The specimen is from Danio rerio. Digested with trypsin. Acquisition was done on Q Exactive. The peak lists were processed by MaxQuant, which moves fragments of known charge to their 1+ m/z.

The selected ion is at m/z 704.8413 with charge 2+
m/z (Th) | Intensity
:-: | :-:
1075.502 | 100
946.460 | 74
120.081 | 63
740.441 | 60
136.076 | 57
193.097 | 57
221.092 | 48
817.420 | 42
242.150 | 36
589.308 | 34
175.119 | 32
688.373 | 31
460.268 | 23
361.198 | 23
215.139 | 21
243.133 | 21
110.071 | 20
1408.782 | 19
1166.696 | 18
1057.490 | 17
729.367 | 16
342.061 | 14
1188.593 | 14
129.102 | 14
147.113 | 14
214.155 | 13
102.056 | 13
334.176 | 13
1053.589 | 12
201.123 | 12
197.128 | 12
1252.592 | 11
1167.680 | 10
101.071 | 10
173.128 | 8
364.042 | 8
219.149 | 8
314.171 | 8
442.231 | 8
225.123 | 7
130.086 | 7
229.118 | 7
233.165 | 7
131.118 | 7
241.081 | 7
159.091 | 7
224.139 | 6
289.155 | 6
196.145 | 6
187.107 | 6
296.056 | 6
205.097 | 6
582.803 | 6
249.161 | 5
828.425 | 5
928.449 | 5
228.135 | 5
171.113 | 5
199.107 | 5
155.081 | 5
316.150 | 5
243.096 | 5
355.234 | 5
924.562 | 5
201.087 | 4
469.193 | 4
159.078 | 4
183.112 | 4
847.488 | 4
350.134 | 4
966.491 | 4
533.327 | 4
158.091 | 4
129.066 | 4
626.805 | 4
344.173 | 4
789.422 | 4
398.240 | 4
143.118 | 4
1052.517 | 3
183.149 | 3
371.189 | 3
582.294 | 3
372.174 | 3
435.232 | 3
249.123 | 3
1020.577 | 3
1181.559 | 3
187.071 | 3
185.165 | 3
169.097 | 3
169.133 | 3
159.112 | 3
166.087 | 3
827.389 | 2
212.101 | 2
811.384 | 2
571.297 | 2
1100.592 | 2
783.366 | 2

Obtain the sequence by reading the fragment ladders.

Precursor m/z 704.8413, charge 2+, neutral mass 1407.668 Da.

Take water plus a proton (19.018) as the start and read the y series from the C-terminus:
y1 175.119: +156.101 = R
y2 361.198: +186.079 = W
y3 460.268: +99.070 = V
y4 589.308: +129.040 = E
y5 688.373: +99.065 = V
y6 817.420: +129.047 = E
y7 946.460: +129.040 = E
y8 1075.502: +129.042 = E
y9 1188.593: +113.091 = L/I
Gap between the last y ion and the whole peptide (MH+): 220.08 = a gap that fits G + Y (order open)

b ladder from the N-terminus, baseline proton = 1.007:
b2 221.092: +220.085 = a gap that fits G + Y (order open)
b3 334.176: +113.084 = L/I

From these steps alone: [220.085 Da]LEEEVEVWR. L = Leu or Ile.

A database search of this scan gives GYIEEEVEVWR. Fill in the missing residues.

Gap 220.085 -> GY (220.085)
Calculated mass 1407.667 Da; observed 1407.668 Da.

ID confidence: firm, 99%
Matched peaks: 102.056 immonium E; 136.076 immonium Y; 158.091 y1-NH3; 159.091 immonium W; 175.119 y1; 193.097 a2; 201.123 int(EV-CO); 215.139 int(IE-CO); 221.092 b2; 225.123 int(IE-H2O); 229.118 int(EV); 243.133 int(IE); 334.176 b3; 344.173 y2-NH3; 361.198 y2; 372.174 int(IEE); 460.268 y3; 571.297 y4-H2O; 589.308 y4; 688.373 y5; 817.420 y6; 928.449 y7-H2O; 946.460 y7; 1057.490 y8-H2O; 1075.502 y8; 1188.593 y9